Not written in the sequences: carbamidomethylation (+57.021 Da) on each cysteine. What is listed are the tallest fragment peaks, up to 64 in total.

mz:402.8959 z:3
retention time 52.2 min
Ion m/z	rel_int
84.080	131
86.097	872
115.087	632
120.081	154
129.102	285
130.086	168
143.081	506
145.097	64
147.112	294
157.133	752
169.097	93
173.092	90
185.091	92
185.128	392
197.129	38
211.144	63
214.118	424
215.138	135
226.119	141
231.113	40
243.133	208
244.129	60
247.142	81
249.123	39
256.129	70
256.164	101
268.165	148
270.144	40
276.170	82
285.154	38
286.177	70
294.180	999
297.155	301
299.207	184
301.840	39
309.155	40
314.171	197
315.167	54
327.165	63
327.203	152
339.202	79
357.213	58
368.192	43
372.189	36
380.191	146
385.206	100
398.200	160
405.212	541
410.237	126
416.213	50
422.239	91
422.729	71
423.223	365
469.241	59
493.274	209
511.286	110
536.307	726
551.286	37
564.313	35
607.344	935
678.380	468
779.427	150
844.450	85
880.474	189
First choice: AAAITTAALEFK (confidence 99%)
PTMs: none
Chemical formula: C55H91N13O17
Intensity explained: 84%
Bond coverage: 10 of 11
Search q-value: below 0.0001
From protein: Carnitine O-acetyltransferase, mitochondrial (SMACR_01845, A0A8S9A5W8)
Organism: Sordaria macrospora
Residues the ladder does not order: none
Marked peaks: 84.080 K-17 immonium, 86.097 L/I immonium, 115.087 a2, 120.081 F immonium, 129.102 y1-18, 130.086 y1-17, 143.081 b2, 145.097 internal TA-28, 147.112 y1, 157.133 internal AI-28, 173.092 internal TA, 185.128 internal AI, 197.129 internal IT-18, 214.118 b3, 215.138 internal IT, 226.119 internal TAA-18, 243.133 internal LE, 244.129 internal TAA, 256.164 internal AAI, 268.165 internal AIT-18, 276.170 y2-18, 286.177 internal AIT, 294.180 y2, 299.207 a4, 314.171 internal ALE, 327.203 b4, 357.213 internal AAIT, 385.206 internal AALE, 405.212 y3-18, 410.237 b5-18, 423.223 y3, 511.286 b6-18, 536.307 y4, 607.344 y5, 678.380 y6, 779.427 y7, 880.474 y8

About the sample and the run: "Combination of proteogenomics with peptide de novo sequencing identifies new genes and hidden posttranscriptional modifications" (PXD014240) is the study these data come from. The sample material stems from Sordaria macrospora. Experimental condition: strain: R19027 (wild type); genotype: wild type; genome: PRJNA391581; material: mycelium; time: 7 days; medium: BMM liquid medium; method: trypsin digestion, pH 8. Proteins were cut into peptides with trypsin.